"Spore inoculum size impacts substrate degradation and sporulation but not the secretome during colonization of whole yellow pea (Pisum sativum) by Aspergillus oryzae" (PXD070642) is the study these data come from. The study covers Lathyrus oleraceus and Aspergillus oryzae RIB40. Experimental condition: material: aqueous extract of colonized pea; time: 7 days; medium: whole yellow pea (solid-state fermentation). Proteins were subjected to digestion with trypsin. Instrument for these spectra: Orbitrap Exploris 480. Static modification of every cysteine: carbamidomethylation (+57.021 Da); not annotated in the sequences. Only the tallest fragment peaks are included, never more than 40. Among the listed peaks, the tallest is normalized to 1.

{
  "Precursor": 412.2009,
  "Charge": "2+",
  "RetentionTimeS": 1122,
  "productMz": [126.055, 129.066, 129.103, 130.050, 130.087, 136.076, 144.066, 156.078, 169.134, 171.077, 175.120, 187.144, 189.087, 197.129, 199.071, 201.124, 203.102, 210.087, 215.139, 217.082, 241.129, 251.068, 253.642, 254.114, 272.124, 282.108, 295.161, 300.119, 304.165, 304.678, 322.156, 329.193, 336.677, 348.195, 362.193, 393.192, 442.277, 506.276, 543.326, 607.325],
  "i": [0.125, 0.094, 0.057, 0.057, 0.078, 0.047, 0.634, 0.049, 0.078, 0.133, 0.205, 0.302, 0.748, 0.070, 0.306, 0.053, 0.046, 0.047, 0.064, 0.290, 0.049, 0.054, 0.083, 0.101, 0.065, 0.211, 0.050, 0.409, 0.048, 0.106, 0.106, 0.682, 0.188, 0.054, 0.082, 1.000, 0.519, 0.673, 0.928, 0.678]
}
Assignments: {"y1 +R": 175.120, "y2 +M[Oxidation]": 322.156, "y3 +A": 393.192, "y4 +I": 506.276, "y4(2+)": 253.642, "y5 +T": 607.325, "y5(2+)": 304.165, "b2 +DT": 217.082, "y3-CH4SO": 329.193, "y4-CH4SO": 442.277, "y5-CH4SO": 543.326, "y5-H2O(2+)": 295.161, "b2-H2O": 199.071, "b3-H2O": 300.119, "a2": 189.087, "int(TI-CO)": 187.144, "int(TI-H2O)": 197.129, "int(TT)": 203.102, "int(TI)": 215.139}
Putative peptide: DTTIAM[Oxidation]R 99%
Calculated mass: 822.3906 Da
Intensity explained: 75%
Bond coverage: 5 of 6
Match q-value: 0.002